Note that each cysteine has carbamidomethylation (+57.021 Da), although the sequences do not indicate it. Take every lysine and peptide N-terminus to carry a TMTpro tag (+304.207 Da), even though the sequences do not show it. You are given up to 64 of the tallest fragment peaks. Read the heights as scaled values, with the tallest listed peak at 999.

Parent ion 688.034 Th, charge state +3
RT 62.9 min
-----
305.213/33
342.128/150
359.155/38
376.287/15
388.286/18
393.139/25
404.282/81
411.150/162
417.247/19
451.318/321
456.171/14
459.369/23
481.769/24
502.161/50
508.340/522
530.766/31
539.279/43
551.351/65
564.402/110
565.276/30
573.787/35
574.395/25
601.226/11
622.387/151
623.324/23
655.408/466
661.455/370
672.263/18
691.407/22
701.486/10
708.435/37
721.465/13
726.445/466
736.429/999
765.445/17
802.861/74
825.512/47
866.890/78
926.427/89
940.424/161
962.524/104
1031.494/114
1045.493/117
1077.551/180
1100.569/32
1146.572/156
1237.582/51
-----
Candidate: VFANPEDCVAFGK, probability 99%
Modifications: only the fixed ones; Chemical formula: C81[13C]14H146N18[15N]4O26S; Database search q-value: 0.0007; From protein: Microsomal glutathione S-transferase 1 (MGST1, P10620); Order not fixed by the main ion series: P5-E6
Peak annotations:
451.318: y(1)
508.340: y(2)
655.408: y(3)
726.445: y(4)
825.512: y(5)
1100.569: y(7)
404.282: b(1)
551.351: b(2)
622.387: b(3)
736.429: b(4)
962.524: b(6)
1077.551: b(7)
1237.582: b(8)
708.435: y(4)-18
376.287: a(1)
342.128: PED internal
456.171: NPED internal
502.161: PEDC internal
601.226: PEDCV internal
672.263: PEDCVA internal
305.213: whole tag

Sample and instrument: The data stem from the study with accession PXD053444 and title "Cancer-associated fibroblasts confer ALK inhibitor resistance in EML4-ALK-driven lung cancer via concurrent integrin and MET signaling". The biological material was derived from Homo sapiens. Experimental condition: run type: fraction series; extract: whole proteome (no phospho-enrichment); tmt channels: vehicle (DMSO) or ALK inhibitor (AL1), monoculture or coculture with fibroblasts, 4 replicates each; fraction: 17. The digesting enzyme was trypsin. MS/MS acquired on Q Exactive.